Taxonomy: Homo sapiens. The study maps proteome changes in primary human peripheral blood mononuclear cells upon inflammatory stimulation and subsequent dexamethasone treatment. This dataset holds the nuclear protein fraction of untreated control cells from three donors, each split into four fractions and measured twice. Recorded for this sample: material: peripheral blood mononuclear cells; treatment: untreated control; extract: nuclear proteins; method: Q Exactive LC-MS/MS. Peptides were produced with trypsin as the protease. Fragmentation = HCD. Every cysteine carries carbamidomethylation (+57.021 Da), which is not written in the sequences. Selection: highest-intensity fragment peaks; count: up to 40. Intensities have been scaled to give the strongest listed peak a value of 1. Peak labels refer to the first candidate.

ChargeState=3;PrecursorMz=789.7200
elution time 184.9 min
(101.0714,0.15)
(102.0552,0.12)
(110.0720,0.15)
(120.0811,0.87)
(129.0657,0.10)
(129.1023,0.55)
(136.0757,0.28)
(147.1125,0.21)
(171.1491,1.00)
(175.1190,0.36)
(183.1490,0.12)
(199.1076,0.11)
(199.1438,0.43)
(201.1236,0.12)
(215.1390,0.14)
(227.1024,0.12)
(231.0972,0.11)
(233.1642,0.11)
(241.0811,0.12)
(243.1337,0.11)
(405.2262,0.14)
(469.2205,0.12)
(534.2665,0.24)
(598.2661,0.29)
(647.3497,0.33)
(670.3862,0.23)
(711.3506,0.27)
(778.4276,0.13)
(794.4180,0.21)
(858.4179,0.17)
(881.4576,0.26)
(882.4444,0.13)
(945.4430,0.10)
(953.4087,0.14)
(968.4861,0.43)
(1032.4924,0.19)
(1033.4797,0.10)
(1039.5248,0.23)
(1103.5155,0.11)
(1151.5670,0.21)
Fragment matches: 102.0552 E immonium, 120.0811 F immonium, 171.1491 a2, 175.1190 y1, 199.1438 b2, 215.1390 internal EL-CO, 243.1337 internal EL, 405.2262 y3-CH4SO, 469.2205 y3, 534.2665 y4-CH4SO, 598.2661 y4, 647.3497 y5-CH4SO, 711.3506 y5, 794.4180 y6-CH4SO, 858.4179 y6, 881.4576 y7-CH4SO, 945.4430 y7, 968.4861 y8-CH4SO, 1032.4924 y8, 1039.5248 y9-CH4SO, 1103.5155 y9, 1151.5670 b11
Match: VVSTFSKDTGELASSFLEFM[Oxidation]R, near certain
Elemental formula: C105H163N25O35S
Bond coverage: 10 of 20
Measured neutral mass: 2366.138 Da